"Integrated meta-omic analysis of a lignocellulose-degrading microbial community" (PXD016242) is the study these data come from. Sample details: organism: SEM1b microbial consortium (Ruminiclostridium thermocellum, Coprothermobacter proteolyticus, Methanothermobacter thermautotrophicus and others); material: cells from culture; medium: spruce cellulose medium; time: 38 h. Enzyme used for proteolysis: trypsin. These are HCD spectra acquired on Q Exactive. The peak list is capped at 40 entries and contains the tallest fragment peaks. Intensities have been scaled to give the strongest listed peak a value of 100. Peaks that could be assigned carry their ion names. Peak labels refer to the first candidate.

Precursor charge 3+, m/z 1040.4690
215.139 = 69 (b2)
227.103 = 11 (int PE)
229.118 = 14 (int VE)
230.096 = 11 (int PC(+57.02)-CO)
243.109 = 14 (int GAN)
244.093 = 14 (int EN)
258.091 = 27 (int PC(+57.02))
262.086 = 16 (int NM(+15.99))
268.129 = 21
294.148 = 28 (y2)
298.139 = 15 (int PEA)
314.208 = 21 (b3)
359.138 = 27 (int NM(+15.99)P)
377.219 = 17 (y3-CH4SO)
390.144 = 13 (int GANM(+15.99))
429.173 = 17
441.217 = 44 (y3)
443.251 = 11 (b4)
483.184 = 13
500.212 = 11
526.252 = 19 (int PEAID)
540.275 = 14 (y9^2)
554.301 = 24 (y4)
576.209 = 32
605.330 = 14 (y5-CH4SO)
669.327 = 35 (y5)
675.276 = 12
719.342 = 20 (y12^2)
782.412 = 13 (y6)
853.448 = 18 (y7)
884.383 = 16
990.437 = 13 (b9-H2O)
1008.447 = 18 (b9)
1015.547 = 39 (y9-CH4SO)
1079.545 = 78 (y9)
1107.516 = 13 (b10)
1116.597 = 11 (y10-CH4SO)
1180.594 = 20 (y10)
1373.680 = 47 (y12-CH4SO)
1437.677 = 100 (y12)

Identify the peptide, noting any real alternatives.
TLVENGC(+57.02)YAVGEGANM(+15.99)PC(+57.02)TPEAIDIFM(+15.99)K
Confidence in the match: firm

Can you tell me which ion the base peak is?
m/z 1437.677 is labelled y12, which refers to the last 12 residues (PCTPEAIDIFMK), charge 1+.

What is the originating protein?
Glutamate dehydrogenase (Cthe_0374, A3DCD3, Acetivibrio thermocellus), residues 331 to 358.

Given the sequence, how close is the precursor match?
Compared with the calculated m/z (1040.4658), the error amounts to +3.1 ppm.